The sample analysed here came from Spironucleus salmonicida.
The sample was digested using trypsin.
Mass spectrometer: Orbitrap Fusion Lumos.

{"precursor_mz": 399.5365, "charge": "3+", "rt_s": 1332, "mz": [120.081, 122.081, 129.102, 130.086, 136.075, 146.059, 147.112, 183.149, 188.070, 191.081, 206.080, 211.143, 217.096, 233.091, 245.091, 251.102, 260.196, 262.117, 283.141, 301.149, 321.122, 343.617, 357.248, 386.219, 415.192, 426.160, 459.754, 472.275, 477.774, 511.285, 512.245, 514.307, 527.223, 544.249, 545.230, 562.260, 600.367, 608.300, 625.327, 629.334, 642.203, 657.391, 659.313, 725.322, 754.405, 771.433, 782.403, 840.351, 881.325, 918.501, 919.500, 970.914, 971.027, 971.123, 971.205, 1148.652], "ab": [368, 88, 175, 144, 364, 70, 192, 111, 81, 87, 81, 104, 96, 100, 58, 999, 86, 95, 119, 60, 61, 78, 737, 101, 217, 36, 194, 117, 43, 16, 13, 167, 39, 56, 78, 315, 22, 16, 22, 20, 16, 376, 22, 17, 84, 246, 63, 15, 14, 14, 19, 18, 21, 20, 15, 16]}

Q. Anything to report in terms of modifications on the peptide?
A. None.

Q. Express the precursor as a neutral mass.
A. By the relation M = (m/z − 1.00728) × 3, M is 1195.588 Da.

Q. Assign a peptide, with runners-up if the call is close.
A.
* DYFNGKDPLK	0.99

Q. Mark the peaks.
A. 147.112 is y1 | 260.196 is y2 | 357.248 is y3 | 472.275 is y4 | 600.367 is y5 | 657.391 is y6 | 771.433 is y7 | 386.219 is y7(2+) | 918.501 is y8 | 459.754 is y8(2+) | 426.160 is b3 | 725.322 is b6 | 840.351 is b7 | 129.102 is y1-18 | 130.086 is y1-17 | 754.405 is y7-17 | 251.102 is a2 | 183.149 is internal PL-28 | 211.143 is internal PL | 262.117 is internal FN | 301.149 is internal GKD | 415.192 is internal NGKD | 120.081 is imm F | 136.075 is imm Y

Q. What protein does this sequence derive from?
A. Cytosolic HSP70 (SS50377_14414, V6LYF2), residues 355 to 364; number of other genes with the same peptide: 2.